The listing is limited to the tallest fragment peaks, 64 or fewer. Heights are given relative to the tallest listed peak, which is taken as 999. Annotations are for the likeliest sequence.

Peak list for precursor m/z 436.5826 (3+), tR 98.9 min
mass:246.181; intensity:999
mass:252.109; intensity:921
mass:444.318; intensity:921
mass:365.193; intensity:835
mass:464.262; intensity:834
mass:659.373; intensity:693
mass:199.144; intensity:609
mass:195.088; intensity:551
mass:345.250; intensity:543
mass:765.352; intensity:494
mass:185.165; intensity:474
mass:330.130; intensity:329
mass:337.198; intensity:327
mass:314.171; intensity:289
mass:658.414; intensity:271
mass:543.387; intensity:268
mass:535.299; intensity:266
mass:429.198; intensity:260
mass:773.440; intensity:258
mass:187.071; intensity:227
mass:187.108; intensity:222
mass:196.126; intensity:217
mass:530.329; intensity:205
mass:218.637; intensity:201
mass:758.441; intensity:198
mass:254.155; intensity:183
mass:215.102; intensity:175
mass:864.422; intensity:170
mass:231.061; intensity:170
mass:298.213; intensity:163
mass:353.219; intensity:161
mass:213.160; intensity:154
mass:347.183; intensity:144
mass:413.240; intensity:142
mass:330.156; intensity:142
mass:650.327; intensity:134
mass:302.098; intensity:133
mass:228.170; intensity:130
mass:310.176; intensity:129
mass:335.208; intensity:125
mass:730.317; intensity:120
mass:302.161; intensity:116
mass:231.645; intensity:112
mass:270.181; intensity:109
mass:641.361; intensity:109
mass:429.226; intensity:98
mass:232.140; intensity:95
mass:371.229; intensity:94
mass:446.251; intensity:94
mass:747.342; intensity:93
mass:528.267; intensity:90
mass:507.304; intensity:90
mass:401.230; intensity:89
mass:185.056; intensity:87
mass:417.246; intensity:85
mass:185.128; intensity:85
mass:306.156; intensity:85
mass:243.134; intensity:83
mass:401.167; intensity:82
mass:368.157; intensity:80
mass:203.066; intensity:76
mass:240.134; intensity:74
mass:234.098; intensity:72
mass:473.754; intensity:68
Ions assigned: [(246.181, "y2 +VK"), (345.250, "y3 +V"), (444.318, "y4 +V"), (543.387, "y5 +V"), (658.414, "y6 +D"), (773.440, "y7 +D"), (195.088, "b2 +GH"), (252.109, "b3 +G"), (365.193, "b4 +L"), (464.262, "b5 +V"), (535.299, "b6 +A"), (650.327, "b7 +D"), (765.352, "b8 +D"), (864.422, "b9 +V"), (228.170, "y2-H2O"), (234.098, "b3-H2O"), (347.183, "b4-H2O"), (446.251, "b5-H2O"), (747.342, "b8-H2O"), (337.198, "a4"), (507.304, "a6"), (185.165, "internal LV-CO"), (187.071, "internal AD"), (187.108, "internal DV-CO"), (199.144, "internal VV"), (203.066, "internal DD-CO"), (213.160, "internal LV"), (215.102, "internal DV"), (231.061, "internal DD"), (270.181, "internal GLV"), (298.213, "internal VVV"), (302.098, "internal ADD"), (314.171, "internal DVV"), (330.130, "internal DDV"), (401.167, "internal VADD"), (413.240, "internal DVVV"), (429.198, "internal DDVV")]
Peptide call: GHGLVADDVVVVK (0.99)
Modified residues: none
Formula: C58H98N16O18
Calculated mass: 1306.7245 Da
Intensity explained: 76%
Bonds covered: 10 of 12
From protein: HPr kinase/phosphorylase (hprK, Q8KBZ7)
Species: Chlorobaculum tepidum
Precursor neutral mass: 1306.726 Da

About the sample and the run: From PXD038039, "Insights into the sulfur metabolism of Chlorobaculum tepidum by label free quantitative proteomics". This one is from Chlorobaculum tepidum TLS. Sample details: material: whole cell lysate; time: 20 hours post incubation. Enzymatic digestion was performed using trypsin. Fragmentation was done with HCD.